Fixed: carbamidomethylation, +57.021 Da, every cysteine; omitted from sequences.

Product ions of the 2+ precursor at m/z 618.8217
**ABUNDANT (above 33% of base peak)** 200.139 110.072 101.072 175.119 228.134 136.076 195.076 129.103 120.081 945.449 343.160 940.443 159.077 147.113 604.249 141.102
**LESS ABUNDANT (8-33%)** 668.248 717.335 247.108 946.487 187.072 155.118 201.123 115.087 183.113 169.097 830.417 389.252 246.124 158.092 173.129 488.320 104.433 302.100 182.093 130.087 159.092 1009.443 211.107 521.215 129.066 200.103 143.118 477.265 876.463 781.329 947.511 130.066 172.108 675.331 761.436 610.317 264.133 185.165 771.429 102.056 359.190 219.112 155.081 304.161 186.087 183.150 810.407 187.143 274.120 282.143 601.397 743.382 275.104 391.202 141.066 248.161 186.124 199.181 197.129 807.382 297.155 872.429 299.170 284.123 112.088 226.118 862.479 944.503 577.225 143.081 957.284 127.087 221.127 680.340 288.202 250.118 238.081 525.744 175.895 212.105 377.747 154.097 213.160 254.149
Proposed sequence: QAVQFWTQTK 99%
Formula: C57H85N15O16 | Calculated monoisotopic mass: 1235.6299 Da | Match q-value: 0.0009 | Protein match: methylmalonate-semialdehyde dehydrogenase (CoA acylating) (mmsA_3, A0ABR4RIR1) | Location: 468-477
Fragment assignments: a1 = 101.072, imm(F) = 120.081, y1-H2O = 129.103, y1-NH3 = 130.087, y1 = 147.113, imm(W) = 159.092, a2 = 172.108, b2-H2O = 182.093, b2 = 200.103, y2 = 248.161, b3-NH3 = 282.143, b3 = 299.170, y3-NH3 = 359.190, y4 = 477.265, prec-NH3 2+ = 610.317, y6 = 810.407
Probable second peptide in the scan: NLDLIM[+15.9949]GCER (2+, m/z 618.79): y1 = 175.119, b2 = 228.134, y2 = 304.161, b3 = 343.160, y4 = 521.215, y5 = 668.248, y6 = 781.329, y8 = 1009.443

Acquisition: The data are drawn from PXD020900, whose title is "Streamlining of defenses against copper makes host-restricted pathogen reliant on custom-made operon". The sample derives from Bordetella bronchiseptica. Experimental condition: material: cells; medium: Stainer-Scholte medium. Proteins were proteolysed with trypsin. The instrument used was Q Exactive.